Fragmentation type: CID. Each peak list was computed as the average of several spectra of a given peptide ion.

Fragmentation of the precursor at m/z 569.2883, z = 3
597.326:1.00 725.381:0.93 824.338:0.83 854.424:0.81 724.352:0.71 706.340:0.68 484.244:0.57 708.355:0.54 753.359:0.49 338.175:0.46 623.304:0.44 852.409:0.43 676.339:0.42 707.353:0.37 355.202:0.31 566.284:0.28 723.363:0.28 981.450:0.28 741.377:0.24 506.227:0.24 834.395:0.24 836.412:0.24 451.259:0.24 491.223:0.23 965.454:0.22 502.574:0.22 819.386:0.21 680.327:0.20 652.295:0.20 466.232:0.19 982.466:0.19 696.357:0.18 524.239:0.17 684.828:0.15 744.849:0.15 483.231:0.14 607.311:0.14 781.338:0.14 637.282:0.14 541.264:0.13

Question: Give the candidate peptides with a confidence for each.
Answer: TVHIDGTQEQIEHAK (secure, 99%)

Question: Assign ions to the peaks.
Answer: 338.175 is b3, 355.202 is y3, 451.259 is b4, 466.232 is y4-18, 483.231 is y8-17^2, 484.244 is y4, 491.223 is b9^2, 502.574 is y13^3, 566.284 is b5, 597.326 is y5, 623.304 is b6, 684.828 is y12^2, 696.357 is a7, 706.340 is b7-18, 707.353 is b7-18 M+1, 708.355 is y6-17, 724.352 is b7, 725.381 is y6, 744.849 is b13^2, 753.359 is y13^2, 834.395 is b8-18, 836.412 is y7-18, 852.409 is b8, 854.424 is y7, 965.454 is y8-17, 981.450 is b9, 982.466 is b9 M+1